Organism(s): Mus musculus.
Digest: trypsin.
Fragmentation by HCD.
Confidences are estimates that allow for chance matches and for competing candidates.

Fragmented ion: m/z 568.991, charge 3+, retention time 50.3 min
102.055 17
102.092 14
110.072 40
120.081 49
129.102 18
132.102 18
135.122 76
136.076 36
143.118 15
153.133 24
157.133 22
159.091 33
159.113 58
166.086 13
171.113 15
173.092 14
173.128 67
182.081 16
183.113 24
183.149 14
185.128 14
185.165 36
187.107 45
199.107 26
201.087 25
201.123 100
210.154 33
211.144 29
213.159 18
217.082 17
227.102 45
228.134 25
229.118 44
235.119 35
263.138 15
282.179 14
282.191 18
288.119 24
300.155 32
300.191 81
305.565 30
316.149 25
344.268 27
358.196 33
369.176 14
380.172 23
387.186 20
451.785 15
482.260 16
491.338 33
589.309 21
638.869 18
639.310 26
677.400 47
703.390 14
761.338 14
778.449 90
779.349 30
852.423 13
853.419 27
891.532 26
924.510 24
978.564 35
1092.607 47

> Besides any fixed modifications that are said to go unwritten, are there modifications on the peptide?
Yes. Modification list: a heavy SILAC label on K14 and a heavy SILAC label on K16.

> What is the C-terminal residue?
The residue is lysine (K).

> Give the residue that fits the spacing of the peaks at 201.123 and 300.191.
The gap comes to 99.068. The residue that fits is valine (V), residue mass 99.068.

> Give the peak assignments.
* 153.13 = y(1) +K[Label:13C(6)]
* 210.15 = y(2) +G
* 344.27 = y(3) +K[Label:13C(6)]
* 491.34 = y(4) +F
* 677.40 = y(6) +GE
* 778.45 = y(7) +T
* 891.53 = y(8) +L
* 978.56 = y(9) +S
* 1092.61 = y(10) +N
* 638.87 = y(12)^2 +AL
* 703.39 = y(13)^2 +E
* 201.12 = b(2) +LS
* 300.19 = b(3) +V
* 135.12 = y(1)-H2O
* 183.11 = b(2)-H2O
* 282.18 = b(3)-H2O
* 482.26 = b(5)-H2O
* 173.13 = a(2)
* 288.12 = internal TGE
* 300.16 = internal VEA
* 316.15 = internal SVE
* 387.19 = internal SVEA
* 102.06 = E immonium
* 120.08 = F immonium

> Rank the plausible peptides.
- LSVEALNSLTGEFK[Label:13C(6)]GK[Label:13C(6)], 99%